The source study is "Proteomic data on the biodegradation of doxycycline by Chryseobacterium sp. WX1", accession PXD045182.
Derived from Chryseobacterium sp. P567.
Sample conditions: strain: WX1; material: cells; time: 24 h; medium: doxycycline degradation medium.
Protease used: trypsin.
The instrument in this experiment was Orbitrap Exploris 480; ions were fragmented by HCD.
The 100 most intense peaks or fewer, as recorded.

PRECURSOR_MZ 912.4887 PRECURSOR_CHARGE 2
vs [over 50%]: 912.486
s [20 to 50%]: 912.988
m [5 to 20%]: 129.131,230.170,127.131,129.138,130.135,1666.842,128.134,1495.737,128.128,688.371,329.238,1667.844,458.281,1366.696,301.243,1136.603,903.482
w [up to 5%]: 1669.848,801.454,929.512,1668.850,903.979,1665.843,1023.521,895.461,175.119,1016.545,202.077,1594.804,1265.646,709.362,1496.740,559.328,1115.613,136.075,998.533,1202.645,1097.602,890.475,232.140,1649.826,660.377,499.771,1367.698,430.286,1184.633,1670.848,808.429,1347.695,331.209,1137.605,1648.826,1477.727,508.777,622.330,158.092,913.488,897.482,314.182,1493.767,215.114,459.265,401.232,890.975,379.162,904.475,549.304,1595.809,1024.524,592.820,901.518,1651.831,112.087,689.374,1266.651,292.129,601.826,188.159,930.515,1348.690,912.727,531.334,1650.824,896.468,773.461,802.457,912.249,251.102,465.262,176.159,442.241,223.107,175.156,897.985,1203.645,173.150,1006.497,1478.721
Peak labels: 175.12 y1 +R, 232.14 y2 +G, 331.21 y3 +V, 459.27 y4 +Q, 622.33 y5 +Y, 709.36 y6 +S, 808.43 y7 +V, 895.46 y8 +S, 1023.52 y9 +Q, 1136.60 y10 +L, 1265.65 y11 +E, 1366.70 y12 +T, 1495.74 y13 +E, 329.24 b1 +(tmt)-V, 458.28 b2 +E, 559.33 b3 +T, 688.37 b4 +E, 801.45 b5 +L, 929.51 b6 +Q, 1016.55 b7 +S, 1115.61 b8 +V, 1202.65 b9 +S, 1493.77 b11 +YQ, 158.09 y1-NH3, 215.11 y2-NH3, 314.18 y3-NH3, 442.24 y4-NH3, 1006.50 y9-NH3, 1477.73 y13-H2O, 998.53 b7-H2O, 1097.60 b8-H2O, 1184.63 b9-H2O, 1347.70 b10-H2O, 301.24 a1, 430.29 a2, 531.33 a3, 660.38 a4, 773.46 a5, 901.52 a6, 903.48 p-H2O++, 912.49 p++, 223.11 int SY-CO, 251.10 int SY, 292.13 int YQ, 379.16 int SYQ, 112.09 imm. R-NH3, 136.08 imm. Y, 230.17 cleaved tag, 127.13 tag reporter, 128.13 tag reporter, 128.13 tag reporter, 129.13 tag reporter, 129.14 tag reporter, 130.14 tag reporter, 689.37 b4 iso1, 802.46 b5 iso1, 896.47 y8 iso1, 903.98 p-H2O++ iso1, 904.48 p-H2O++ iso2, 912.99 p++ iso1, 913.49 p++ iso2, 930.52 b6 iso1, 1024.52 y9 iso1, 1137.61 y10 iso1, 1203.65 b9 iso1, 1266.65 y11 iso1, 1348.69 b10-H2O iso1, 1367.70 y12 iso1, 1478.72 y13-H2O iso1, 1496.74 y13 iso1
Leading candidate: (tmt)-VETELQSVSYQVGR
Confidence: 99%
Competing matches: none
Mods: a TMT 6/10/11-plex tag on the N-terminus; Precursor error: +0.0 ppm; Backbone bonds with an ion: 13 of 13; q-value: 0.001; Measured neutral mass: 1822.963 Da